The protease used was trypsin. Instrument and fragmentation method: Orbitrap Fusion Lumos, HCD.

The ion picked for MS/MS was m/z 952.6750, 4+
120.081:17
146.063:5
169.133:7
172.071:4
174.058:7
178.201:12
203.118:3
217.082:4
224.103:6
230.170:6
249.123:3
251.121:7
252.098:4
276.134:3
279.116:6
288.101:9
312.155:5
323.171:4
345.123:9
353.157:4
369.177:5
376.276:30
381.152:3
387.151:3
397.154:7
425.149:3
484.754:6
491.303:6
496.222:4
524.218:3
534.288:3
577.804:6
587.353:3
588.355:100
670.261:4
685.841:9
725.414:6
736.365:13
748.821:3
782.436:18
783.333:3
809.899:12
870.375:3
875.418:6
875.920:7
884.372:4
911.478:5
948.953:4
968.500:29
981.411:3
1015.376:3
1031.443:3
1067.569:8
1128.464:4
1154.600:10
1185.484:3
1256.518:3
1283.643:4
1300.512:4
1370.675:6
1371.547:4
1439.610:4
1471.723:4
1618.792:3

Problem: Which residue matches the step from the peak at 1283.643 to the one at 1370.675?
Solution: For a gap of 87.032, the match is serine (S), with residue mass 87.032.

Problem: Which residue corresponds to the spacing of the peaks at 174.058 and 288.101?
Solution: A gap of 114.043 fits asparagine (N), residue mass 114.043.

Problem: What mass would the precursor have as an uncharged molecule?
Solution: M = (m/z − 1.00728) × 4 = 3806.671 Da.

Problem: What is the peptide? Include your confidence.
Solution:
1) [+42.0106]-MNGPVDGLC[+57.0215]DHSLSEEGAFMFTSESVGEGHPDK[+229.1629], firm, 99%

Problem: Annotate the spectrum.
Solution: 588.355 = y3, 376.276 = y1, 968.500 = y7, 782.436 = y5, 120.081 = imm. F, 736.365 = y12^2, 809.899 = y13^2, 1154.600 = y9, 685.841 = y11^2, 345.123 = b3, 288.101 = b2, 1067.569 = y8, 875.920 = y14^2 isotope, 174.058 = b1, 251.121 = internal FM-CO, 484.754 = y7^2, 230.170 = tag ion, 1370.675 = y11, 875.418 = y14^2, 725.414 = y4, 577.804 = y9^2, 279.116 = internal FM, 491.303 = y2, 146.063 = a1, 369.177 = internal GPVD, 312.155 = internal PVD, 911.478 = y6, 1471.723 = y12, 172.071 = internal NG, 1283.643 = y10, 217.082 = internal SE, 948.953 = y15^2, 425.149 = b4-NH3, 534.288 = y8^2, 387.151 = internal EEGA, 249.123 = internal FT, 1618.792 = y13, 381.152 = internal GEGH, 276.134 = internal GAF, 524.218 = b5-NH3

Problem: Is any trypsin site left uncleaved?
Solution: Zero.